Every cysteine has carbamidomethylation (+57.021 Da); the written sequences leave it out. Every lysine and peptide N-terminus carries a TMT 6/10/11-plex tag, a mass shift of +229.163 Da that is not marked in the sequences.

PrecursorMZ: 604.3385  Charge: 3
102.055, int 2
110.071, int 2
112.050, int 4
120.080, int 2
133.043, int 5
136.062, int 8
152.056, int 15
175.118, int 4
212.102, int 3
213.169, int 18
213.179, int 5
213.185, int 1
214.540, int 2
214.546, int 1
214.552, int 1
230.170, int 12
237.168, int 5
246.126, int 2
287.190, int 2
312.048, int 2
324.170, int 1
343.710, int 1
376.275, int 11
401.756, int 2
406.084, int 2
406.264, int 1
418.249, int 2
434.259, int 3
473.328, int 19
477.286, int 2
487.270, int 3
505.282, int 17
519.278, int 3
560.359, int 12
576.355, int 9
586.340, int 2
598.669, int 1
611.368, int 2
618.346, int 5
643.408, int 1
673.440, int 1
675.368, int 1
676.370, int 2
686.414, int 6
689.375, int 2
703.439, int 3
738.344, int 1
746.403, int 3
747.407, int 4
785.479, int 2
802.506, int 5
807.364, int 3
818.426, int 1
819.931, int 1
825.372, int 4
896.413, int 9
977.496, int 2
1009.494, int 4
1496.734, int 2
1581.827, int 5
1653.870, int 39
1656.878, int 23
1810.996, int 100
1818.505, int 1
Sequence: GFSCGSAIVGGGKR
Est. probability: 0.90
Mods: only the fixed ones
Chemical formula: C72[13C]8H133N21[15N]2O22S
Calculated monoisotopic mass: 1809.9925 Da
Intensity explained: 41%
Bonds covered: 8 of 13
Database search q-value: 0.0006
From protein: Keratin, type II cytoskeletal 4 (KRT4, P19013)
Taxon: Homo sapiens
Precursor neutral mass: 1809.994 Da
Order not fixed by the main ion series: S3-G5, G10-K13
Peak labels: 120.080 [imm(F)]; 133.043 [imm(C(cam))]; 175.118 [y1+]; 230.170 [tag ion]; 287.190 [b1+]; 343.710 [y5-NH3++]; 401.756 [y6++]; 406.264 [a2+]; 434.259 [b2+]; 686.414 [y5-NH3+]; 689.375 [y12++]; 703.439 [y5+]; 738.344 [b5+]; 785.479 [y6-NH3+]; 802.506 [y6+]; 807.364 [b6-H2O+]; 825.372 [b6+]; 896.413 [b7+]; 1009.494 [b8+]; 1810.996 [p+]

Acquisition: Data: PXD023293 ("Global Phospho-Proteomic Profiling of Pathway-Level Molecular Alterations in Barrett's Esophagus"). The sample under study is from Homo sapiens. Recorded for this sample: material: esophageal biopsy; multiplexed: Barrett's esophagus, paired adjacent normal and non-Barrett's control biopsies. The proteins had been digested by trypsin. Data acquired on Q Exactive HF-X. The peak lists were processed by MaxQuant, which moves fragments of known charge to their 1+ m/z.